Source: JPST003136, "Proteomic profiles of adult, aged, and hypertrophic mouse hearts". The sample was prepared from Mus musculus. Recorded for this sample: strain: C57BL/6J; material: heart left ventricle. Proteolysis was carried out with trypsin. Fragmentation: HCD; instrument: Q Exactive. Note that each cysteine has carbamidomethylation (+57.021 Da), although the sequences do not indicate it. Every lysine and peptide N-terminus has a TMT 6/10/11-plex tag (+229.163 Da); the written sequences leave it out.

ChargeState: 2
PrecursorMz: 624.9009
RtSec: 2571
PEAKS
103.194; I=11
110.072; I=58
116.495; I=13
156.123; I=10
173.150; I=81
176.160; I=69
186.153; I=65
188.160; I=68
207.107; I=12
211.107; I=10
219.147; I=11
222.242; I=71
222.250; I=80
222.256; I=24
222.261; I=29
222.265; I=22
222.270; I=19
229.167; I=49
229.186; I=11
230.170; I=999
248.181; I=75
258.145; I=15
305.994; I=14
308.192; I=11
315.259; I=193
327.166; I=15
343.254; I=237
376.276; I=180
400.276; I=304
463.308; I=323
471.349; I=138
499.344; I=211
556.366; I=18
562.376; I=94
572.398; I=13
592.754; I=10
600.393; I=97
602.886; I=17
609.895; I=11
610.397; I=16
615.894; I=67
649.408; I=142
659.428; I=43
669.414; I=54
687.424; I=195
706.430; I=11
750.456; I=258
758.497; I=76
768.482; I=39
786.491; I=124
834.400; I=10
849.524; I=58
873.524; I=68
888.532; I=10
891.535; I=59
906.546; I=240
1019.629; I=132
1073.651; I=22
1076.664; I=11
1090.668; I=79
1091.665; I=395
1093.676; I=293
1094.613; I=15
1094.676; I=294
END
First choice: LGVTSVSK, probability 99%
Mods: only the fixed ones
Elemental formula: C50[13C]8H103N11[15N]2O16
Bond coverage: 7 of 7
From protein: Titin (Ttn, A2ASS6)
Precursor neutral mass: 1247.787 Da
Annotation: intact tag (230.170), internal-GVT (258.145), a1 (315.259), b1 (343.254), y1 (376.276), b2 (400.276), y2 (463.308), a3 (471.349), b3 (499.344), y3 (562.376), a4 (572.398), b4 (600.393), parent-18^2 (615.894), y4 (649.408), a5 (659.428), b5-18 (669.414), b5 (687.424), y5 (750.456), a6 (758.497), b6-18 (768.482), b6 (786.491), y6 (849.524), b7 (873.524), y7-18 (888.532), y7 (906.546)